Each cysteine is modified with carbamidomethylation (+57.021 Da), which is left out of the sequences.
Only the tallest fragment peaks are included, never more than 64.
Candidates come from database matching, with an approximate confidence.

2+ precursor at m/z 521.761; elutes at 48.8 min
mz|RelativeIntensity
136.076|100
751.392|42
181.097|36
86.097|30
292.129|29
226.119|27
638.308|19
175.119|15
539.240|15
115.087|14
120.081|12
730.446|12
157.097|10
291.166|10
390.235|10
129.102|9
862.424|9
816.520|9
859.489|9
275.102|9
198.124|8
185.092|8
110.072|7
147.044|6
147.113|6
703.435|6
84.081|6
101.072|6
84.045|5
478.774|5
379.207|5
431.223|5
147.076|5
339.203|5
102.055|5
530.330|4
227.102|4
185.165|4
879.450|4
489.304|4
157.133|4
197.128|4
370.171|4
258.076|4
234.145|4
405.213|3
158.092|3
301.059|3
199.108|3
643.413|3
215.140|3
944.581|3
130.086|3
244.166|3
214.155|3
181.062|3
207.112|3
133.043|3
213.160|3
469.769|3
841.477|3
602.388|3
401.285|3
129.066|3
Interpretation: YQLVCGFR (confidence 99%)
Mods: only the fixed ones; Matched intensity: 52%; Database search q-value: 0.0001; Source protein: ParBC domain-containing protein (padC, Q1D3H3); Residues: 342-349
Peak annotations: imm. Q-17 at 84.045, imm. L/I at 86.097, imm. Q at 101.072, imm. F at 120.081, imm. C(cam) at 133.043, imm. Y at 136.076, y1-17 at 158.092, y1 at 175.119, LV-28 internal at 185.165, LV internal at 213.160, b2-17 at 275.102, b2 at 292.129, y3 at 379.207, b3 at 405.213, y4 at 539.240, y5 at 638.308, y6 at 751.392, y7-17 at 862.424, y7 at 879.450
Another precursor seems to contribute: PQLTLVVGSK (2+, m/z 521.32): y1 at 147.113, b2 at 226.119, y2 at 234.145, y3 at 291.166, b3 at 339.203, y4 at 390.235, y5 at 489.304, y6 at 602.388, y7 at 703.435, y8 at 816.520, y9 at 944.581

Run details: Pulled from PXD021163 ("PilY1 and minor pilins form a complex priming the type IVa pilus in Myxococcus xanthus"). organism=Myxococcus xanthus DK 1622. Sample details: strain: DK1622 derivative. Enzymatic digestion was performed using trypsin. Measured on Q Exactive.